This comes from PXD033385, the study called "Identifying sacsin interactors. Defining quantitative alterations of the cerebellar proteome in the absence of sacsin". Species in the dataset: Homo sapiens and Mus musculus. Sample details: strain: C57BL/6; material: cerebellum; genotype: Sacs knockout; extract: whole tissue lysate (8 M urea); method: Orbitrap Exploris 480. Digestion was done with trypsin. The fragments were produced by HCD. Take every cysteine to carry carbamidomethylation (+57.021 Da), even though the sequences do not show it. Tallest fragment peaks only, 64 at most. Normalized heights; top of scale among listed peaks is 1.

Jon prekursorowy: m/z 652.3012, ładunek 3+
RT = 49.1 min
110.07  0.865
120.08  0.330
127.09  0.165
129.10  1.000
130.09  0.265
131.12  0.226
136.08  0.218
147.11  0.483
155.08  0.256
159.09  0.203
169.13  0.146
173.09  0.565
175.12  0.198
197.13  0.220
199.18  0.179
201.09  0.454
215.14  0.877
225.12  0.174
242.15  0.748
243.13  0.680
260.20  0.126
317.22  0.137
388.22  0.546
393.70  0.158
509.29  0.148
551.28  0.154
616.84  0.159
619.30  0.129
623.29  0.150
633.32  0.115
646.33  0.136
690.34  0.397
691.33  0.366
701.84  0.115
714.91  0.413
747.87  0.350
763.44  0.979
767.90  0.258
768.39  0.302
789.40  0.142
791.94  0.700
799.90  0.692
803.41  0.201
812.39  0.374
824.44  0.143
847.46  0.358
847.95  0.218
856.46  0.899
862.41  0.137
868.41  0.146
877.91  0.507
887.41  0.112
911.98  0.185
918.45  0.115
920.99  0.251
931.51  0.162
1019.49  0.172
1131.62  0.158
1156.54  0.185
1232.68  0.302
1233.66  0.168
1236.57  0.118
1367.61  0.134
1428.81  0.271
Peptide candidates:
1. AEMEIGRYHWMYPGSK	0.99
Calculated mass: 1953.8866 Da
Mass error: -2.5 ppm
Backbone bonds with an ion: 8 of 15
Order not shown by the fragments: A1-E2, G6-H9, W10-M11, P13-S15
Annotation: y1-H2O (129.10), imm. H (110.07), a2 (173.09), y4 (388.22), y14++ (877.91), y1 (147.11), b2 (201.09), y13++ (812.39), y11++ (691.33), y12++ (747.87), y1-NH3 (130.09), imm. Y (136.08), imm. W (159.09), y5 (551.28), y7 (868.41)